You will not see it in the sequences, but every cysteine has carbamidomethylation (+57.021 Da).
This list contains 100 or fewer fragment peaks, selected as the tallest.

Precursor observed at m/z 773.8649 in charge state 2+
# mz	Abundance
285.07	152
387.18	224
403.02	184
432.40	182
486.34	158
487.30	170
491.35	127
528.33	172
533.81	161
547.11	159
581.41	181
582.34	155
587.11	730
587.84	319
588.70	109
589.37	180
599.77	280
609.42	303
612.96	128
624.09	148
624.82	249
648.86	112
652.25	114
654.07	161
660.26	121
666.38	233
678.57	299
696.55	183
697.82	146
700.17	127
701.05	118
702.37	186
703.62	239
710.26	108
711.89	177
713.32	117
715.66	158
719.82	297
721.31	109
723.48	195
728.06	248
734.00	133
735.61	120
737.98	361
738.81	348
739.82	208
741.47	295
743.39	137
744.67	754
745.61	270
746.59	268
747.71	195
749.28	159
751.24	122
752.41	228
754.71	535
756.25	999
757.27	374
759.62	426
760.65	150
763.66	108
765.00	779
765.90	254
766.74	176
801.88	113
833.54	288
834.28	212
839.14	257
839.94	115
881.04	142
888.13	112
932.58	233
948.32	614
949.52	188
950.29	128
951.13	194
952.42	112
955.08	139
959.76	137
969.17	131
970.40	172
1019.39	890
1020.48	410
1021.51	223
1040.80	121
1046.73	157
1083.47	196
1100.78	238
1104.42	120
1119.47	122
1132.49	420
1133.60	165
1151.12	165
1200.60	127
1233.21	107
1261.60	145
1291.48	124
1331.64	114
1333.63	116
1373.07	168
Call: SQAQLANDTADAWR
Confidence: very strong, 99%
Mods: none
Molecular formula: C64H99N21O24
Calculated mass: 1545.7172 Da
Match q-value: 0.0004
Precursor neutral mass: 1545.715 Da
Stretches of unproven order: S1-Q2, A3-Q4, D8-A10, D11-R14
Fragment ions: 387.18 is a4, 528.33 is b5, 547.11 is y4, 581.41 is b6-H2O, 666.38 is y12++, 713.32 is b7, 765.00 is p-H2O++, 834.28 is y7, 948.32 is y8, 949.52 is y8 isotope, 1019.39 is y9, 1020.48 is y9 isotope, 1132.49 is y10, 1133.60 is y10 isotope, 1331.64 is y12

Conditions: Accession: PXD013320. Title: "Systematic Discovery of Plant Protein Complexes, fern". Sample origin: Ceratopteris richardii. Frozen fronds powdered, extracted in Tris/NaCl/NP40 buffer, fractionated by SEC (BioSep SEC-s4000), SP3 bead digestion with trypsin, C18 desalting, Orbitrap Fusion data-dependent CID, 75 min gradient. Experimental condition: run type: fraction series; material: frond extract; extract: native extract, size exclusion chromatography. Peptides were generated by digestion with trypsin. Spectra were acquired on Orbitrap Fusion. MS2 resolution: low (0.5 m/z tolerance).